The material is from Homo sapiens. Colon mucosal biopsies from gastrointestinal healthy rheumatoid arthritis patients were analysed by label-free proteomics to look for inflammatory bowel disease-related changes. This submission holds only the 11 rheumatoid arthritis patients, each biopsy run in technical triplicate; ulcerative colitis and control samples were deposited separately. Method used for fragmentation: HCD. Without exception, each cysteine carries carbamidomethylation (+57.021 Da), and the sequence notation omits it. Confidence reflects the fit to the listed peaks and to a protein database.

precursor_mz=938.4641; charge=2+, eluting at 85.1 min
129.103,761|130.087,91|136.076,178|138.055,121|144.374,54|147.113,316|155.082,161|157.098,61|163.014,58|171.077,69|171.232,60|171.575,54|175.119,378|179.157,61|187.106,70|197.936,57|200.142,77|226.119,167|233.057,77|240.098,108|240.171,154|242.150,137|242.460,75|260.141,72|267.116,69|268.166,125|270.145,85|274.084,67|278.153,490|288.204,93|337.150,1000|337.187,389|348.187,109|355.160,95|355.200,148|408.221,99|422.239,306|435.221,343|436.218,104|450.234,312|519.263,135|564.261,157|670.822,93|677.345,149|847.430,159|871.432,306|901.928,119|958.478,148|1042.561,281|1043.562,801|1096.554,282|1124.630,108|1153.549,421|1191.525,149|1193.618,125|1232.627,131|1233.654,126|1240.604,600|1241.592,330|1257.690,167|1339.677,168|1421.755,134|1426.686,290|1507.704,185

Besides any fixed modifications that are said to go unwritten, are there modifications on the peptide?
Yes, record cyclisation to pyroglutamate on the N-terminus.

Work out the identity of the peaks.
* 129.103 = y(1)-H2O
* 130.087 = y(1)-NH3
* 147.113 = y(1)
* 155.082 = a(2)
* 187.106 = y(2)-NH3
* 226.119 = APG internal
* 268.166 = PGL internal
* 337.150 = b(4)
* 348.187 = y(4)
* 355.200 = PGLS internal
* 422.239 = a(5)
* 435.221 = y(5)
* 450.234 = b(5)
* 519.263 = b(6)-H2O
* 564.261 = y(6)
* 677.345 = y(7)
* 847.430 = y(18) 2+
* 871.432 = y(9)
* 1096.554 = y(11)
* 1153.549 = y(12)
* 1240.604 = y(13)
* 1339.677 = y(14)
* 1426.686 = y(15)

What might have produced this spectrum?
  (-17.03)-QAPGLSVSGPQGHLESGSGK	0.99

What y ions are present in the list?
y1, y4, y5, y6, y7, y9, y11, y12, y13, y14, y15 and y18.

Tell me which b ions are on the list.
b4 and b5.